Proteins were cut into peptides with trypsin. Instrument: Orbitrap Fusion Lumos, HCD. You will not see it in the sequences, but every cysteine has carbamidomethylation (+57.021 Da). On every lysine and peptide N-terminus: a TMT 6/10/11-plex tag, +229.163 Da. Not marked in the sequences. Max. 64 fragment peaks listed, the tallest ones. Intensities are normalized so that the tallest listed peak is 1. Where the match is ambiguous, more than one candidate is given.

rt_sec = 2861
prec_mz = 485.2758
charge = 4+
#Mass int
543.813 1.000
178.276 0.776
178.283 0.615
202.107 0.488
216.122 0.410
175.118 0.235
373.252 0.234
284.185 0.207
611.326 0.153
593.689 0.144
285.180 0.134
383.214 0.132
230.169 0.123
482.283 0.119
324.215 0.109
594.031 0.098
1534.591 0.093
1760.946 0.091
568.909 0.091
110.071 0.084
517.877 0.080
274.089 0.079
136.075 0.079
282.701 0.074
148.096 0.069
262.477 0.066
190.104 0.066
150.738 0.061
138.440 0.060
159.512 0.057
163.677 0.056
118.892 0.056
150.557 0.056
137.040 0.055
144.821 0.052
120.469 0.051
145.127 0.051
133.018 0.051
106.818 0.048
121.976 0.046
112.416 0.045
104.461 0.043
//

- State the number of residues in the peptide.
  The peptide has 13 residues.

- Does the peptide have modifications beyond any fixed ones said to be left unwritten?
  Negative.

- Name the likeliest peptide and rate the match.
  SKAPEDLQEVAHR, 99%

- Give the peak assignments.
  110.071: immonium H | 175.118: y1+ | 230.169: cleaved tag | 373.252: b3++ | 383.214: y3+ | 482.283: y4+ | 543.813: b6++ | 611.326: y5+